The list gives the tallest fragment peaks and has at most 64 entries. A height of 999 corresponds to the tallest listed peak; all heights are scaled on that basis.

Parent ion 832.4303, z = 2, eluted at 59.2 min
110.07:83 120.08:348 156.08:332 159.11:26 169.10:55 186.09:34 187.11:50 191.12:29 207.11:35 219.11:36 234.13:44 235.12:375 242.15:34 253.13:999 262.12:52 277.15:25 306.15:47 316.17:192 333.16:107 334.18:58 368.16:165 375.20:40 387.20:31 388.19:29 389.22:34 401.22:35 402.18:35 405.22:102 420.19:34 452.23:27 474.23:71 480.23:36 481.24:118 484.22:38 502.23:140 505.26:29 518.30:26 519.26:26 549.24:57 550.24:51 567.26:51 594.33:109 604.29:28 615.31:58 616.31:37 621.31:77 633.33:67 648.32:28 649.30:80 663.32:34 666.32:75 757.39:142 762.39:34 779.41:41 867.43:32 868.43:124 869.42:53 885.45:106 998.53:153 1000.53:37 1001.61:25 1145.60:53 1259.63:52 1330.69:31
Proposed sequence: VSFANFIQYLLDPH
Assignment confidence: secure
Not ruled out: none
Elemental formula: C80H114N18O21
Error: +3.3 ppm
Measured neutral mass: 1662.846 Da
Peak identities:
| m/z | ion |
|---|---|
| 110.07 | immonium H |
| 120.08 | immonium F |
| 156.08 | y1 |
| 159.11 | a2 |
| 169.10 | b2-H2O |
| 186.09 | internal AN |
| 187.11 | b2 |
| 191.12 | internal FA-CO |
| 219.11 | internal FA |
| 234.13 | internal NF-CO |
| 235.12 | y2-H2O |
| 242.15 | internal IQ |
| 253.13 | y2 |
| 262.12 | internal NF |
| 277.15 | internal YL |
| 306.15 | internal SFA |
| 316.17 | b3-H2O |
| 333.16 | internal FAN |
| 334.18 | b3 |
| 368.16 | y3 |
| 375.20 | internal NFI |
| 387.20 | b4-H2O |
| 389.22 | internal FIQ |
| 405.22 | b4 |
| 420.19 | internal SFAN |
| 480.23 | internal FANF |
| 481.24 | y4 |
| 502.23 | b5-NH3 |
| 505.26 | internal YLLD |
| 518.30 | internal IQYL |
| 519.26 | b5 |
| 594.33 | y5 |
| 648.32 | b6-H2O |
| 649.30 | b6-NH3 |
| 666.32 | b6 |
| 757.39 | y6 |
| 762.39 | b7-NH3 |
| 779.41 | b7 |
| 867.43 | y7-H2O |
| 868.43 | y7-NH3 |
| 885.45 | y7 |
| 998.53 | y8 |
| 1145.60 | y9 |
| 1259.63 | y10 |
| 1330.69 | y11 |

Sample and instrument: Organism: Homo sapiens. Fragmentation technique: HCD.